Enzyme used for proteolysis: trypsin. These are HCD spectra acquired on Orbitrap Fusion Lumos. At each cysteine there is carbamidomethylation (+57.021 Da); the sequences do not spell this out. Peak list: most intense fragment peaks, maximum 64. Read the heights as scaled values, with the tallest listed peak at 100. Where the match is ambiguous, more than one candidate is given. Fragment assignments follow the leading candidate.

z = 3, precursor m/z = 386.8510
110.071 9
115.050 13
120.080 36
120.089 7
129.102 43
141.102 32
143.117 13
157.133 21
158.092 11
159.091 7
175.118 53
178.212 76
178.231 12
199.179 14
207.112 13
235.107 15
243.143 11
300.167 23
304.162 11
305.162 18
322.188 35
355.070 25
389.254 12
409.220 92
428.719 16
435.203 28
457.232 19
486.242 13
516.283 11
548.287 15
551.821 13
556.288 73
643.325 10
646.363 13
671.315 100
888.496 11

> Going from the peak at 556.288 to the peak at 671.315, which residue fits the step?
The gap amounts to 115.027; the matching residue is aspartate (D) at residue mass 115.027.

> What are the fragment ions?
175.118: y1, 322.188: y2, 409.220: y3, 556.288: y4, 671.315: y5, 457.232: y6 2+, 158.092: y1-NH3, 305.162: y2-NH3, 115.050: int GG, 207.112: int FS-CO, 235.107: int FS, 300.167: int GK[+114.0429], 120.080: immonium F

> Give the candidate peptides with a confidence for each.
* MGGK[+114.0429]DFSFR [secure]